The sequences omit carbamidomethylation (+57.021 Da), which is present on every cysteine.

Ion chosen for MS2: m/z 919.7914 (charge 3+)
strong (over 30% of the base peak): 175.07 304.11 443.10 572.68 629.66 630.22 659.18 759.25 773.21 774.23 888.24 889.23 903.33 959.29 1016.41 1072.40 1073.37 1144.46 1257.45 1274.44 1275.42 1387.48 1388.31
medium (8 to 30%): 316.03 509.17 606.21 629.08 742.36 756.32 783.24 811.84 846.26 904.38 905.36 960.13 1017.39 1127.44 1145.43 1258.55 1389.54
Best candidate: SPINSM(ox)ISGLQLIISDLADNPEEER, probability 98%
Modifications: oxidation on M6; Elemental formula: C116H193N31O44S; Calculated monoisotopic mass: 2756.3538 Da; Mass error: -0.5 ppm; Matched intensity: 77%; Cleavages seen: 15 of 24; Protein: histidine kinase (Tery_1644, Q115A6); Position in protein: 35-59; Species: Trichodesmium erythraeum; Neutral mass: 2756.352 Da
Marked peaks: 175.07 = y1+; 304.11 = y2+; 509.17 = b10++; 629.66 = b12++; 659.18 = y5+; 759.25 = b7+; 773.21 = y6+; 774.23 = y6+ isotope; 846.26 = b8+; 888.24 = y7+; 889.23 = y7+ isotope; 903.33 = b9+; 904.38 = b9+ isotope; 959.29 = y8+; 960.13 = y8+ isotope; 1016.41 = b10+; 1017.39 = b10+ isotope; 1072.40 = y9+; 1073.37 = y9+ isotope; 1127.44 = b11-NH3+; 1144.46 = b11+; 1145.43 = b11+ isotope; 1257.45 = b12+ or y11-NH3+; 1274.44 = y11+; 1275.42 = y11+ isotope; 1387.48 = y12+; 1388.31 = y12+ isotope

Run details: Sample: Trichodesmium erythraeum IMS101. Sample details: strain: IMS101. The digest was prepared with trypsin. Mass spectrometer: Orbitrap Fusion. The fragment scans are low resolution (about ±0.5 m/z).